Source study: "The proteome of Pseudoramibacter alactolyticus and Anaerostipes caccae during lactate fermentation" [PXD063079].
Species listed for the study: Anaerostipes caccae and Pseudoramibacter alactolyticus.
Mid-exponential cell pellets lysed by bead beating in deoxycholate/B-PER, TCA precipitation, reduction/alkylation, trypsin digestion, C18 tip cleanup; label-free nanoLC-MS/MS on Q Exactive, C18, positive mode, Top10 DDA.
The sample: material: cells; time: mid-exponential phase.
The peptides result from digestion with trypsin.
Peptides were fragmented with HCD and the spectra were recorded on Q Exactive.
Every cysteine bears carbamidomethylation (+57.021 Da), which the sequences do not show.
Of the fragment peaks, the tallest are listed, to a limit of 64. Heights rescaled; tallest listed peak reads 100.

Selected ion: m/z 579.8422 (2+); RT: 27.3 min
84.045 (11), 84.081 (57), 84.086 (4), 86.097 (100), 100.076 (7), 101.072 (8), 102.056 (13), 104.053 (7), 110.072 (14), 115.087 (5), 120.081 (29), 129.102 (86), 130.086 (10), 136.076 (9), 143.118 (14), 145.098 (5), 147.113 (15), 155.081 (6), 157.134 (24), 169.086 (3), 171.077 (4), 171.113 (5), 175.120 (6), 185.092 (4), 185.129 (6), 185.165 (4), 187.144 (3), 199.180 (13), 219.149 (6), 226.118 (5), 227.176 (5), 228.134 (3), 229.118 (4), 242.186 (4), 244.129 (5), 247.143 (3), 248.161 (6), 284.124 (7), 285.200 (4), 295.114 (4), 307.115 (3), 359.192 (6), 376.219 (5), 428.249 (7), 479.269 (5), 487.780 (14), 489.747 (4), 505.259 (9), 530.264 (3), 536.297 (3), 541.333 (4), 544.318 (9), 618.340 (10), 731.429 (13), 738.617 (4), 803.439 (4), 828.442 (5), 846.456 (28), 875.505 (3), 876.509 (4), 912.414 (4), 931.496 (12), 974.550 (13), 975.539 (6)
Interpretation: ALKDLLEQTK
Confidence: firm
Could also be: n/a
Mods: none
Formula: C51H91N13O17
Error: +3.7 ppm
Share of listed intensity explained: 70%
Cleavages seen: 9 of 9
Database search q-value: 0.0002
Residues the ladder does not order: none
Assignments: y_1 (147.11), y_2 (248.16), y_3 (376.22), y_4 (505.26), y_5 (618.34), y_6 (731.43), y_7 (846.46), y_8 (974.55), y_8^2 (487.78), y_9^2 (544.32), b_2 (185.13), b_4 (428.25), b_5 (541.33), y_1-H2O (129.10), y_1-NH3 (130.09), y_3-NH3 (359.19), y_7-H2O (828.44), y_8-NH3^2 (479.27), a_2 (157.13), internal LL-CO (199.18), internal LL (227.18), internal DL (229.12), internal LK (242.19), internal KD (244.13), imm. E-H2O (84.05), imm. K-NH3 (84.08), imm. L/I (86.10), imm. Q (101.07), imm. E (102.06)